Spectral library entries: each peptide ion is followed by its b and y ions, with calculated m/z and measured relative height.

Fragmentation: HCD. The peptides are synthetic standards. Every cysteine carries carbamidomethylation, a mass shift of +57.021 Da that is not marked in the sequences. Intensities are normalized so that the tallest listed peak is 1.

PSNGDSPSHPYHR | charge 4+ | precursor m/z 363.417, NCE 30
175.12 | 0.220 = y1
185.09 | 0.090 = b2
286.65 | 0.210 = y4²⁺
298.48 | 0.020 = y7³⁺
299.14 | 0.090 = b3
312.18 | 0.100 = y2
355.18 | 0.170 = y5²⁺
356.16 | 0.180 = b4
398.70 | 0.090 = y6²⁺
447.22 | 0.190 = y7²⁺
471.18 | 0.300 = b5
475.24 | 0.120 = y3
490.74 | 0.030 = y8²⁺
572.29 | 1.000 = y4
709.35 | 0.070 = y5
796.38 | 0.080 = y6

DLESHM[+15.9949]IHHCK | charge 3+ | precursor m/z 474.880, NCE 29
147.11 | 0.080 = y1
229.12 | 0.390 = b2
291.13 | 0.040 = y4²⁺
307.14 | 0.270 = y2
358.16 | 0.060 = b3
421.19 | 0.040 = y6²⁺
421.69 | 0.010 = b7²⁺
444.20 | 0.300 = y3
445.19 | 0.060 = b4
489.72 | 0.290 = y7²⁺
490.22 | 0.140 = b8²⁺
533.24 | 0.670 = y8²⁺
558.75 | 0.010 = b9²⁺
581.26 | 0.220 = y4
597.76 | 1.000 = y9²⁺
654.30 | 0.060 = y10²⁺
694.35 | 0.090 = y5
841.38 | 0.110 = y6
842.37 | 0.060 = b7

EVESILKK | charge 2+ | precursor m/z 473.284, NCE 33
147.11 | 0.830 = y1
229.12 | 0.190 = b2
275.21 | 0.720 = y2
294.71 | 0.070 = y5²⁺
359.23 | 0.050 = y6²⁺
388.29 | 0.430 = y3
408.76 | 0.080 = y7²⁺
445.19 | 0.150 = b4
501.38 | 0.210 = y4
588.41 | 0.690 = y5
717.45 | 1.000 = y6
799.46 | 0.050 = b7
816.52 | 0.110 = y7

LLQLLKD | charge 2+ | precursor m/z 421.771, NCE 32
134.04 | 0.060 = y1
227.18 | 0.230 = b2
262.14 | 0.580 = y2
308.69 | 0.040 = y5²⁺
355.23 | 0.550 = b3
375.22 | 1.000 = y3
468.32 | 0.090 = b4
488.31 | 0.170 = y4
616.37 | 0.470 = y5
729.45 | 0.220 = y6

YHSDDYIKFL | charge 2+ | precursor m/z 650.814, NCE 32
132.10 | 0.040 = y1
279.17 | 0.410 = y2
301.13 | 1.000 = b2
388.16 | 0.090 = b3
407.27 | 0.300 = y3
503.19 | 0.050 = b4
520.35 | 0.030 = y4
569.28 | 0.070 = y9²⁺
585.27 | 0.070 = b9²⁺
618.22 | 0.320 = b5
781.28 | 0.590 = b6
798.44 | 0.020 = y6
894.36 | 0.520 = b7
1000.50 | 0.120 = y8
1022.46 | 0.070 = b8

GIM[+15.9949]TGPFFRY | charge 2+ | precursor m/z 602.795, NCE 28
171.11 | 0.290 = b2
182.08 | 0.090 = y1
318.15 | 0.430 = b3
338.18 | 0.130 = y2
365.19 | 0.030 = y5²⁺
419.20 | 0.080 = b4
476.22 | 0.070 = b5
485.25 | 0.130 = y3
512.26 | 0.030 = b9²⁺
517.74 | 0.430 = y8²⁺
632.32 | 0.040 = y4
720.34 | 0.010 = b7
729.37 | 0.690 = y5
786.39 | 0.860 = y6
887.44 | 1.000 = y7
1034.48 | 0.330 = y8

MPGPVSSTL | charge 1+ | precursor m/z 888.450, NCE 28
229.10 | 0.100 = b2
233.15 | 0.040 = y2
286.12 | 0.070 = b3
383.17 | 0.060 = b4
407.21 | 0.060 = y4
482.24 | 0.690 = b5
569.28 | 0.210 = b6
603.33 | 0.410 = y6
656.31 | 0.180 = b7
660.36 | 0.450 = y7
757.41 | 1.000 = y8

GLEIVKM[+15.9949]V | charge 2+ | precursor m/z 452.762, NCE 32
118.09 | 0.070 = y1
171.11 | 0.870 = b2
246.65 | 0.030 = y4²⁺
265.12 | 0.650 = y2
300.16 | 0.400 = b3
393.22 | 1.000 = y3
394.22 | 0.170 = b7²⁺
413.24 | 0.080 = b4
492.29 | 0.550 = y4
512.31 | 0.040 = b5
605.37 | 0.230 = y5
734.41 | 0.220 = y6
787.44 | 0.020 = b7

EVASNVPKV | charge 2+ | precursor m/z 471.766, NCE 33
118.09 | 0.030 = y1
229.12 | 0.080 = b2
246.18 | 0.130 = y2
300.16 | 0.010 = b3
343.23 | 1.000 = y3
442.30 | 0.100 = y4
556.35 | 0.090 = y5
643.38 | 0.190 = y6
714.41 | 0.340 = y7
813.48 | 0.010 = y8

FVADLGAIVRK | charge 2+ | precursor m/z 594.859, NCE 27
147.11 | 0.030 = y1
247.14 | 0.490 = b2
303.21 | 0.050 = y2
318.18 | 0.110 = b3
322.22 | 0.010 = y6²⁺
378.76 | 0.060 = y7²⁺
402.28 | 0.060 = y3
433.21 | 0.220 = b4
436.27 | 0.050 = y8²⁺
471.79 | 0.400 = y9²⁺
515.37 | 0.070 = y4
521.32 | 0.120 = y10²⁺
546.29 | 0.080 = b5
586.40 | 0.100 = y5
603.31 | 0.020 = b6
643.42 | 0.640 = y6
674.35 | 0.030 = b7
756.51 | 0.300 = y7
787.43 | 0.010 = b8
871.54 | 0.270 = y8
942.57 | 1.000 = y9
1041.64 | 0.030 = y10
1042.60 | 0.030 = b10